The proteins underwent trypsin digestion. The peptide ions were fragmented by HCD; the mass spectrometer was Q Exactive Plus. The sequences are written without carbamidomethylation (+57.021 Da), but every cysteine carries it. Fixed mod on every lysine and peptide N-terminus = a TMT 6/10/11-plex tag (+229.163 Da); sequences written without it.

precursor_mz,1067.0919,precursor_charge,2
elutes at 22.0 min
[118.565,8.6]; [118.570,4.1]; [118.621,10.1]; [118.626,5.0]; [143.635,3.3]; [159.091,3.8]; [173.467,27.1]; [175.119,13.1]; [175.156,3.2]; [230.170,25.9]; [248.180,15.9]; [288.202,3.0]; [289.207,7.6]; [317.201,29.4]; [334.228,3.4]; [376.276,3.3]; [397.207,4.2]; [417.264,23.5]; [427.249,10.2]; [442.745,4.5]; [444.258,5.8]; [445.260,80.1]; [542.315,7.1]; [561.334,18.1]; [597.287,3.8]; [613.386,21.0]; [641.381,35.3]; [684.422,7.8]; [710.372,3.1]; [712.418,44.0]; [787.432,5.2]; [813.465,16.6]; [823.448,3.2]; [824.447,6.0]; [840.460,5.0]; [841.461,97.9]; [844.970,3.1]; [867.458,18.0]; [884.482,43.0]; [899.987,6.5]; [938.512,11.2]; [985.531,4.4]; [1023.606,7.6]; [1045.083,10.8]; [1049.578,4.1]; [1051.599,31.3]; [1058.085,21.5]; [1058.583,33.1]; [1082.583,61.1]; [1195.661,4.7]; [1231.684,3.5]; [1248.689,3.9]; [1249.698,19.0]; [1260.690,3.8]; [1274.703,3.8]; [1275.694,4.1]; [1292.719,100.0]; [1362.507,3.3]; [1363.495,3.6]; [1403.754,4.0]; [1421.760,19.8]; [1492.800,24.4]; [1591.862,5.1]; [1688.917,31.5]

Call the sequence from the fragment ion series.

Neutral precursor mass: 2132.169 Da, from m/z 1067.0919 at charge 2+.

y series | from C-terminus | start H2O + H+ (19.018):
y1 175.119: +156.101 = R
y2 288.202: +113.083 = L/I
y? 561.334: +273.132 = tentatively C(+57.02) + L/I, order unknown
y? 787.432: +226.098 = tentatively E + P, order unknown
y? 884.482: +97.050 = P
y? 985.531: +101.049 = T
y? 1082.583: +97.052 = P
y? 1195.661: +113.078 = L/I
y? 1292.719: +97.058 = P
y? 1421.760: +129.041 = E
y? 1492.800: +71.040 = A
y? 1591.862: +99.062 = V
y? 1688.917: +97.055 = P
What remains between the final y ion and the whole peptide (MH+)? 444.26 = tentatively N + T, or Q + S, after taking off the terminal +229.16, order unknown

b series, N-terminal end first, starting from the mass of a proton (1.007):
b1 317.201: +316.194 = S with the terminal +229.16
b2 445.260: +128.059 = Q
b3 542.315: +97.055 = P
b4 641.381: +99.066 = V
b5 712.418: +71.037 = A
b6 841.461: +129.043 = E
b7 938.512: +97.051 = P
b8 1051.599: +113.087 = L/I
b10 1249.698: +198.099 = tentatively P + T, order unknown

Putting the steps together: SQPVAEPLPTP[gap 226.098][gap 273.132]LR. This is not a full sequence. L stands for leucine or isoleucine, which have the same mass.

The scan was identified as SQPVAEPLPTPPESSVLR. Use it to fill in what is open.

Gap 226.098 -> PE (226.095)
Gap 273.132 -> SSV (273.132)
Peptide mass: 2132.168 Da (calculated).

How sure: 0.99
Fragment ions:
175.12,y1
230.17,intact tag
288.20,y2
289.21,a1
317.20,b1
397.21,internal PVAE
417.26,a2
427.25,b2-H2O
445.26,b2
542.32,b3
561.33,y5
597.29,internal PPESSV
613.39,a4
641.38,b4
684.42,a5
712.42,b5
787.43,y7
813.47,a6
823.45,b6-H2O
841.46,b6
844.97,y16^2
867.46,y8-NH3
884.48,y8
899.99,y17-H2O^2
938.51,b7
985.53,y9
1023.61,a8
1051.60,b8
1058.09,precursor-H2O^2
1058.58,precursor-NH3^2
1082.58,y10
1195.66,y11
1231.68,b10-H2O
1249.70,b10
1274.70,y12-H2O
1275.69,y12-NH3
1292.72,y12
1403.75,y13-H2O
1421.76,y13
1492.80,y14
1591.86,y15
1688.92,y16